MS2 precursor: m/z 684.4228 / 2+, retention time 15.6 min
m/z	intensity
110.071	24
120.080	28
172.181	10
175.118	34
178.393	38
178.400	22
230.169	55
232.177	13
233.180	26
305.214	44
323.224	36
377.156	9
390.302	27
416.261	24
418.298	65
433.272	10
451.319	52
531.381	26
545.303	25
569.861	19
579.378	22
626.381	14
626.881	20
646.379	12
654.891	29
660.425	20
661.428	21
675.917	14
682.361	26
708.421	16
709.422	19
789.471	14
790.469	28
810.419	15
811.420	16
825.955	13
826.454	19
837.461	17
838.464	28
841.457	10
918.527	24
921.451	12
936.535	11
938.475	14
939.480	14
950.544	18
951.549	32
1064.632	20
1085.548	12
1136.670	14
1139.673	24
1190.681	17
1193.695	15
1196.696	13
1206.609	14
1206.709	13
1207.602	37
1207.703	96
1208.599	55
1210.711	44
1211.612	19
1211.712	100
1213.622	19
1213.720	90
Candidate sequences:
  (tmtpro)-LLEEAGK(tmtpro) [80%]
  (tmtpro)-IIEEAGK(tmtpro) [15%]
The I/L forms fit the peaks equally well.
What each peak is (first sequence): tag ion = 305.214; a_1 = 390.302; b_1 = 418.298; y_1 = 451.319; b_2 = 531.381; y_3 = 579.378; b_3 = 660.425; y_4 = 708.421; b_4 = 789.471; y_5 = 837.461; y_6 = 950.544

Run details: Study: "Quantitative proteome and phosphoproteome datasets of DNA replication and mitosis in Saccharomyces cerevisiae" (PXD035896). Sample organism: Saccharomyces cerevisiae. Sample conditions: strain: W303; material: cells; genotype: wild type; medium: YEPD (yeast extract, peptone, glucose); method: TMT isobaric labelling. Protein cleavage by trypsin. Fragmentation = HCD.